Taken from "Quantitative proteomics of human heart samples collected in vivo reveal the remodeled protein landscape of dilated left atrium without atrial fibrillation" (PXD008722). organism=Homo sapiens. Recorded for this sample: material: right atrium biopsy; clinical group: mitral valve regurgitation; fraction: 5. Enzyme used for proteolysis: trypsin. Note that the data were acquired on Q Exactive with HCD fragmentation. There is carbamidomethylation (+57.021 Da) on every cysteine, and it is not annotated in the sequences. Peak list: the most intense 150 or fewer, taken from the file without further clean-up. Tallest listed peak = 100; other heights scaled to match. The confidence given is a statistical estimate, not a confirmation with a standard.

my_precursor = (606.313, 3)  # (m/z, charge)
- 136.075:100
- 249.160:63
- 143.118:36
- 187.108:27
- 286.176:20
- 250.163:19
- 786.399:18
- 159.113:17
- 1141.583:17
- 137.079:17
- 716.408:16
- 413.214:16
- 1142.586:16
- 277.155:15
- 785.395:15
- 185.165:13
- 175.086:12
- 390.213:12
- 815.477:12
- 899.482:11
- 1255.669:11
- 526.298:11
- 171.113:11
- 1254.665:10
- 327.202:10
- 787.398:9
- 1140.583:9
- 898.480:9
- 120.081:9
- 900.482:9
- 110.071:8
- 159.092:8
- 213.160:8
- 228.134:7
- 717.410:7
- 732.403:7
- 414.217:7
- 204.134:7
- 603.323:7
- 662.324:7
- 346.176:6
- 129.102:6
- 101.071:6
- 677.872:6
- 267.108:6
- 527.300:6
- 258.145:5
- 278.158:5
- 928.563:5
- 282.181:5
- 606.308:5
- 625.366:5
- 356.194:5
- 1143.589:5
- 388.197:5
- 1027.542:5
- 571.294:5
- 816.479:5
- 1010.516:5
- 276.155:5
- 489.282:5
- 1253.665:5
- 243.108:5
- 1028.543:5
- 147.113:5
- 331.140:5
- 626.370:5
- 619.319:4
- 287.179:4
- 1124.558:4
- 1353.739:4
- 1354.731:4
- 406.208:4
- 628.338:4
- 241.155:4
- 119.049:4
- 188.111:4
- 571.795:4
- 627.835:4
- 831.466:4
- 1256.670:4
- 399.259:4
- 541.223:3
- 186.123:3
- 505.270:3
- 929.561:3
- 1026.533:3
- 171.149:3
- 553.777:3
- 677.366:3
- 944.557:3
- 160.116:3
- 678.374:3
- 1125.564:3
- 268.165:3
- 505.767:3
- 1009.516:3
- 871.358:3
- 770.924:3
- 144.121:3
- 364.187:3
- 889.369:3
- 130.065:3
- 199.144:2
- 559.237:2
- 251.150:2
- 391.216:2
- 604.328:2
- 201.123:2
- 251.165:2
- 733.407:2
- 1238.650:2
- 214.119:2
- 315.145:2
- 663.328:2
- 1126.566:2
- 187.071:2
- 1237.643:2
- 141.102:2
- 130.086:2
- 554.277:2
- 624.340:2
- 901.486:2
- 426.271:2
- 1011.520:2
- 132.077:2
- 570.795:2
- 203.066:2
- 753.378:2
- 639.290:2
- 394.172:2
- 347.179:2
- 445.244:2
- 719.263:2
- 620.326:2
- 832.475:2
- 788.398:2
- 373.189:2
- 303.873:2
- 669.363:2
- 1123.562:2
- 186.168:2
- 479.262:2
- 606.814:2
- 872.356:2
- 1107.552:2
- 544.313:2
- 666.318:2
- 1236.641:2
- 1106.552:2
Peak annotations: {"101.071": "immonium Q", "129.102": "y1-H2O", "130.086": "y1-NH3", "143.118": "a2", "144.121": "a2 13C", "147.113": "y1", "159.092": "immonium W", "171.113": "b2", "186.123": "y2-H2O", "187.108": "y2-NH3", "188.111": "y2-NH3 13C", "204.134": "y2", "258.145": "b3", "327.202": "int VLN", "373.189": "y3-NH3", "390.213": "y3", "391.216": "y3 13C", "426.271": "int VLNV", "489.282": "y4", "541.223": "b6-H2O", "559.237": "b6", "603.323": "y5", "604.328": "y5 13C", "606.308": "precursor(3+)", "716.408": "y6", "717.410": "y6 13C", "815.477": "y7", "816.479": "y7 13C", "871.358": "b8-H2O", "872.356": "b8-H2O 13C", "889.369": "b8", "928.563": "y8", "929.561": "y8 13C"}
Candidate sequences:
- GLSDGEW[Oxidation]QLVLNVWGK [fair, 75%]
Measured neutral mass: 1815.917 Da